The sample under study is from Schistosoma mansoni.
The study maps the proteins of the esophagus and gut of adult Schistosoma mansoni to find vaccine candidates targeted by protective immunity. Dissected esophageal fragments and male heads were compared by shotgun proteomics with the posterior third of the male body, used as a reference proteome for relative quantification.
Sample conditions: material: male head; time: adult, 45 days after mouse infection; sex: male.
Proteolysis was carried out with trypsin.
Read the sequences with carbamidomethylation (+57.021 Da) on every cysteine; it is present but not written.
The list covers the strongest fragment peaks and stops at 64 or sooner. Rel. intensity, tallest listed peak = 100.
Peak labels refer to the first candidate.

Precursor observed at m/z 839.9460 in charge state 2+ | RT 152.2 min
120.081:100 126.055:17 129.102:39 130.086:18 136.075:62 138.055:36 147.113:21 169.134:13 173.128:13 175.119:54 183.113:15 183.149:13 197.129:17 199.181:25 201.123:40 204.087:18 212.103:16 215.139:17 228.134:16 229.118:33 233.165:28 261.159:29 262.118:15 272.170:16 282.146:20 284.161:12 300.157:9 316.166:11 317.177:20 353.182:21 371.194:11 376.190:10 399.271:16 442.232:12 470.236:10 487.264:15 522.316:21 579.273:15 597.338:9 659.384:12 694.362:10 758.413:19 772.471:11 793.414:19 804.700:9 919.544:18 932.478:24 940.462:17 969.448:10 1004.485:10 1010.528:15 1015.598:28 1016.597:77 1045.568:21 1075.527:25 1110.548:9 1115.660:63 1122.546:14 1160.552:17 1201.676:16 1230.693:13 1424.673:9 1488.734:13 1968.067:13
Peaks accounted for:
- 120.081: imm. F
- 173.128: a2
- 175.119: y1
- 183.113: b2-H2O
- 201.123: b2
- 284.161: b3-H2O
- 659.384: y6
- 772.471: y7
- 919.544: y8
- 1115.660: y10
- 1230.693: y11
Likeliest peptide: LSTM(ox)DPVFLSVLANR - confident
Calculated monoisotopic mass: 1677.8760 Da | Precursor error: +0.9 ppm | Share of listed intensity explained: 26% | Backbone bonds with an ion: 7 of 14 | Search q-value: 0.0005 | Protein match: Putative polypyrimidine tract binding protein (G4VRP8) | Taxon: Schistosoma mansoni | Neutral mass: 1677.877 Da